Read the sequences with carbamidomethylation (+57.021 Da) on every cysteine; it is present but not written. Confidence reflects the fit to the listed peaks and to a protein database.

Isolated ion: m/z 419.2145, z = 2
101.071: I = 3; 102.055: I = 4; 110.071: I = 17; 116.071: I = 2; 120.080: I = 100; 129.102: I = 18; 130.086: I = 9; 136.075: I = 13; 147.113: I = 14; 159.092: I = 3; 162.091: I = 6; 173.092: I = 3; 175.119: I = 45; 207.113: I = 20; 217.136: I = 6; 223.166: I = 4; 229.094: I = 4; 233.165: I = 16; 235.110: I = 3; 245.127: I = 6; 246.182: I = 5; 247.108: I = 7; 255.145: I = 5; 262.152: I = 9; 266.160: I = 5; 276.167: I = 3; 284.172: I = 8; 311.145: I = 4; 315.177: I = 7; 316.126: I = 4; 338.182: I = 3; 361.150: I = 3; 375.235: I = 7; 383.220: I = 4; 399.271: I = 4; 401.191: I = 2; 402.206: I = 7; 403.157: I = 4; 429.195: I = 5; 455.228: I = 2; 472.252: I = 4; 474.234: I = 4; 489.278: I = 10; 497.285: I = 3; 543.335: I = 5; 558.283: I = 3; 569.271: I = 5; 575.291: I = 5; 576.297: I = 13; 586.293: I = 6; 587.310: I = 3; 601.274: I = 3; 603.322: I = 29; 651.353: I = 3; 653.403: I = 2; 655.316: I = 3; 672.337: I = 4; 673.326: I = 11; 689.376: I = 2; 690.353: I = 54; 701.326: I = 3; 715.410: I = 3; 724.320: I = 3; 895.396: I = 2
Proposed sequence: FSNNLSR (confidence 0.99)
Modified residues: none
Elemental formula: C35H56N12O12
Mass error: +0.5 ppm
Matched intensity: 55%
Cleavages seen: 6 of 6
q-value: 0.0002
Residues whose order the peaks leave open: none
Peak annotations:
- F immonium, 120.080
- y1+, 175.119
- a2+, 207.113
- internal-NN, 229.094
- b2+, 235.110
- y2-NH3+, 245.127
- y2+, 262.152
- internal-SNN, 316.126
- y3+, 375.235
- y4-NH3+, 472.252
- y4+, 489.278
- y5-NH3+, 586.293
- y5+, 603.322
- y6-H2O+, 672.337
- y6-NH3+, 673.326
- y6+, 690.353

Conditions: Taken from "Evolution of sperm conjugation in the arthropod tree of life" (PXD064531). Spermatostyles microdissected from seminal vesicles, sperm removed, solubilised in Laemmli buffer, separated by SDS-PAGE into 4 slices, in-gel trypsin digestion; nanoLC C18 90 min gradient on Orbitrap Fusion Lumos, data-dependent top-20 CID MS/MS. Recorded for this sample: organism: Cuerna striata; material: spermatostyles (pooled from several males); extract: SDS-PAGE gel slice, in-gel tryptic digest; fraction: gel slice 3. Peptides were generated by digestion with trypsin. These spectra were measured on Orbitrap Fusion Lumos.